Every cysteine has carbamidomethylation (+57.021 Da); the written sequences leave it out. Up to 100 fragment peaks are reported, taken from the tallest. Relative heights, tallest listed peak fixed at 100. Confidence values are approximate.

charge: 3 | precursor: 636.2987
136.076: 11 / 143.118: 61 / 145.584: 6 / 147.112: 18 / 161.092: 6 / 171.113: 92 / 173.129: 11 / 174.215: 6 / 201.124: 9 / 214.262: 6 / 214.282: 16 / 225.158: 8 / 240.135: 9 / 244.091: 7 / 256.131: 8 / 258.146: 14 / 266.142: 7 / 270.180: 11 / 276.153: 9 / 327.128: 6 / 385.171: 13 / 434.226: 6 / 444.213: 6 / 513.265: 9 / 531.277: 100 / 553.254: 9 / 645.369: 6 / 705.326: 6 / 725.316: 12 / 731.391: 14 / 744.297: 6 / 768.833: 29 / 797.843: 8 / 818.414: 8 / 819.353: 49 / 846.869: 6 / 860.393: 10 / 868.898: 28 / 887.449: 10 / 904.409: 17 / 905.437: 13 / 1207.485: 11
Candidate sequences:
1) VALSSCVPDWNELM[+15.9949]NR | 0.85
Monoisotopic mass: 1905.8713 Da
Precursor error: +1.5 ppm
Share of listed intensity explained: 34%
Bond coverage: 4 of 15
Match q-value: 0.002
Source protein: Protein FAM200B (FAM200B, P0CF97)
Protein positions: 637-652
Measured neutral mass: 1905.874 Da
Annotation: [(143.118, "a2"), (171.113, "b2"), (725.316, "y11^2+"), (768.833, "y12^2+"), (868.898, "y14^2+"), (904.409, "y15^2+")]

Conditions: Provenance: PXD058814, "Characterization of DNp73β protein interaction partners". Species sampled: Homo sapiens. Recorded for this sample: strain: Saos-2; material: cells; extract: co-immunoprecipitate. Proteins were digested with trypsin. Fragmentation was carried out by HCD, with Q Exactive HF as the instrument.